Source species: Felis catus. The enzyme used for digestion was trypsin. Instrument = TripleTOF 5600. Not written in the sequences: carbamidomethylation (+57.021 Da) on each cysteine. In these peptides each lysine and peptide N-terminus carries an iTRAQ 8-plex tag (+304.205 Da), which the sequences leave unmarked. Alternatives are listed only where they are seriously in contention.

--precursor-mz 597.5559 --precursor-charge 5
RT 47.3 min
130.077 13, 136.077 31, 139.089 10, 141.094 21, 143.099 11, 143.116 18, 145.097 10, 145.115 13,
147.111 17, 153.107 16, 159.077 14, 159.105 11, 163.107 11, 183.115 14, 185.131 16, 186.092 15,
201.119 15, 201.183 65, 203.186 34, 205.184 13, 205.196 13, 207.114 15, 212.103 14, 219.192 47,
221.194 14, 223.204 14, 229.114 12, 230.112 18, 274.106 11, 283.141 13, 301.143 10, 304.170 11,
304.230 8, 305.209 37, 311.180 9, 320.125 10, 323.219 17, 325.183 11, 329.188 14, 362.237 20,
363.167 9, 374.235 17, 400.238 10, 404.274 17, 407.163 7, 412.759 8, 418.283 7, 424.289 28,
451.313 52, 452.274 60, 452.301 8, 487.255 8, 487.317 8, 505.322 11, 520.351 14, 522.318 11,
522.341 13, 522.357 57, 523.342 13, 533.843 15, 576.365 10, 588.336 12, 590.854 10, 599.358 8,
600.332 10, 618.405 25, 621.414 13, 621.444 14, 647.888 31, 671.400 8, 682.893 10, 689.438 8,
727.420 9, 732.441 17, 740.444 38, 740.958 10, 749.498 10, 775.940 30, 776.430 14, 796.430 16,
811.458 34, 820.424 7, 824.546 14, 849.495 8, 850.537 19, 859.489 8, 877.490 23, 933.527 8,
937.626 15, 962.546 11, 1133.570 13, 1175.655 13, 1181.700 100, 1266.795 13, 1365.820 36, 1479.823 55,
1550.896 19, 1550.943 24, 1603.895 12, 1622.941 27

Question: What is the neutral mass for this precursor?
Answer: Result 2982.743 Da; calc: (m/z − 1.00728) × 5.

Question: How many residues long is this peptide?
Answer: It contains 21 residues.

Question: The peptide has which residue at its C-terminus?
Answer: It is lysine (K).

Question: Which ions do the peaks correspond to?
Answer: 212.103 AAS-H2O internal; 230.112 AAS internal; 451.313 y1; 505.322 y2-NH3; 522.357 y2; 533.843 b4++; 621.414 y3; 647.888 b6++; 740.444 b8++; 775.940 b9++; 811.458 b10++; 824.546 b2; 850.537 y5; 859.489 b11-NH3++; 937.626 b3; 1181.700 b5; 1365.820 b7; 1550.896 b9; 1603.895 b10-H2O

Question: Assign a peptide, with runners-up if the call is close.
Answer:
1) SKLEDIANAALAASAVTQVAK [0.99]

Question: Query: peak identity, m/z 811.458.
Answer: It is b10++ at m/z 811.458: the first 10 residues (SKLEDIANAA), charge 2+.

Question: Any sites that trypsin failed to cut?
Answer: The number of missed sites is 1: after K2.